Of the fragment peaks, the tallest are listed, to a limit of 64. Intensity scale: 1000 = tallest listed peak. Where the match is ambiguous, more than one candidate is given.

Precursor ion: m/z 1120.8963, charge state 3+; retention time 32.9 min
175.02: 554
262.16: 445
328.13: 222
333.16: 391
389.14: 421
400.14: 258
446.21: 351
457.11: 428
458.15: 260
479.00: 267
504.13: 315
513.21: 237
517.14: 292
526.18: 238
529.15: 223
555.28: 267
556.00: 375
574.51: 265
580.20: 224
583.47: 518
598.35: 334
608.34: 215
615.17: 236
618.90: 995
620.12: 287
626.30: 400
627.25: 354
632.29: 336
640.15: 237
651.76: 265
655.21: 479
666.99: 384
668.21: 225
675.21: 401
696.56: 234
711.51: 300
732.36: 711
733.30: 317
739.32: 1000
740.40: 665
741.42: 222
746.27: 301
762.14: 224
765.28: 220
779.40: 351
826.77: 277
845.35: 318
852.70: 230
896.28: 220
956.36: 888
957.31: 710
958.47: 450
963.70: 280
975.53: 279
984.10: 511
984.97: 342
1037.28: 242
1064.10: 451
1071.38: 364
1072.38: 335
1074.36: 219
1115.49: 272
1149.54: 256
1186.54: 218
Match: SIAHVVATEQEALILYSDGEC[+57.0215]QTLSQALASR, probability 90%
Modified residues: carbamidomethylation on C21 | Elemental formula: C143H234N40O51S | Error: +0.1 ppm | Species: Drosophila melanogaster | Observed mass: 3359.667 Da
Ions assigned:
618.90	b12^2
732.36	y7
175.02	y1
583.47	b11^2
1064.10	b20^2
262.16	y2
333.16	y3
779.40	b8
446.21	y4
845.35	y8
733.30	y7+i
517.14	y5

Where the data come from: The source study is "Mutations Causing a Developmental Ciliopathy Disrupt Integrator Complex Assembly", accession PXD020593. Species in the dataset: Drosophila melanogaster and Homo sapiens. The protease here was trypsin. Which instrument? Orbitrap Fusion. Fragments were measured at unit resolution, so match them within 0.5 m/z.